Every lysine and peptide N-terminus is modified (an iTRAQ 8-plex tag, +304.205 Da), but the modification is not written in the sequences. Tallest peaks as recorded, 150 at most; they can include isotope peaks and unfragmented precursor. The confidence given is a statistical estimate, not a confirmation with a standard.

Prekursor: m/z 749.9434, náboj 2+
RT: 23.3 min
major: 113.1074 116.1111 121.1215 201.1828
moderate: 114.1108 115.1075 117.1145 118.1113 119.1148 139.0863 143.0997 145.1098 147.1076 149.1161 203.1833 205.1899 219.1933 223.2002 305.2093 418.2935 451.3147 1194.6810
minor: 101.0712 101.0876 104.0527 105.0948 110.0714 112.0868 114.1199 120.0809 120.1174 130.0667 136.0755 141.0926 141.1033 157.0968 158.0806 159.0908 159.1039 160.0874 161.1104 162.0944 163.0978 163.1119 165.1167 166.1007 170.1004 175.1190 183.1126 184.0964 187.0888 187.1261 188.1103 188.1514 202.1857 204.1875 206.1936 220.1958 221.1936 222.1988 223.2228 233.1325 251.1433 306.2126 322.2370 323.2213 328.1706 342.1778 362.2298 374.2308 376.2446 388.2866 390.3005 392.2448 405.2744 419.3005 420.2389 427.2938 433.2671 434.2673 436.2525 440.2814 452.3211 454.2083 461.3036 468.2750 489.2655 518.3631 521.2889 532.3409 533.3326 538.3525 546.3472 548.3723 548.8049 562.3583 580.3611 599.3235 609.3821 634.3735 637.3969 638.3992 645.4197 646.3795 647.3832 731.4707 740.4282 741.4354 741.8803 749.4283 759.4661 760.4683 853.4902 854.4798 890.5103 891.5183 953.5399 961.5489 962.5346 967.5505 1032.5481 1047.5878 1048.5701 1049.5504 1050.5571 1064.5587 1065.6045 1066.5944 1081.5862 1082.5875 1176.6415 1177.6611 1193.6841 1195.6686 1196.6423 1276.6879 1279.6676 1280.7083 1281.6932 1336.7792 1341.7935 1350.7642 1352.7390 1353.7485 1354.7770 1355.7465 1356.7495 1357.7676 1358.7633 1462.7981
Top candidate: LNNLMASK
Posterior probability: 90%
Other contenders: nothing close
PTMs: only the fixed ones
Formula: C51[13C]14H115N17[15N]2O18S
Precursor mass error: -5.1 ppm
Matched intensity: 55%
Backbone bonds with an ion: 7 of 7
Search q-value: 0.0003
Matched peaks:
451.3147,y1
538.3525,y2
609.3821,y3
740.4282,y4
967.5505,y6
1081.5862,y7
418.2935,b1
532.3409,b2
646.3795,b3
759.4661,b4
890.5103,b5
961.5489,b6
1048.5701,b7
1064.5587,y7-NH3
390.3005,a1
731.4707,a4
104.0527,Imm-M
305.2093,cleaved tag
113.1074,reporter ion
114.1108,reporter ion
114.1199,reporter ion
115.1075,reporter ion
116.1111,reporter ion
117.1145,reporter ion
118.1113,reporter ion
119.1148,reporter ion
120.1174,reporter ion
121.1215,reporter ion
306.2126,cleaved tag+i
419.3005,b1+i
452.3211,y1+i
647.3832,b3+i
741.4354,y4+i
760.4683,b4+i
891.5183,b5+i
1082.5875,y7+i

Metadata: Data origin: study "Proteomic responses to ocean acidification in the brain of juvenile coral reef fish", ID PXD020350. The specimen is from Acanthochromis polyacanthus. Experimental condition: material: whole brain; time: juvenile, 5 weeks old; extract: protein, tryptic peptides, SCX fractionated; mixed channels: control and elevated CO2 (short-term, long-term, inter-generational) for sensitive and tolerant parental phenotypes. Peptides were produced with trypsin as the protease. The data come from Q Exactive HF.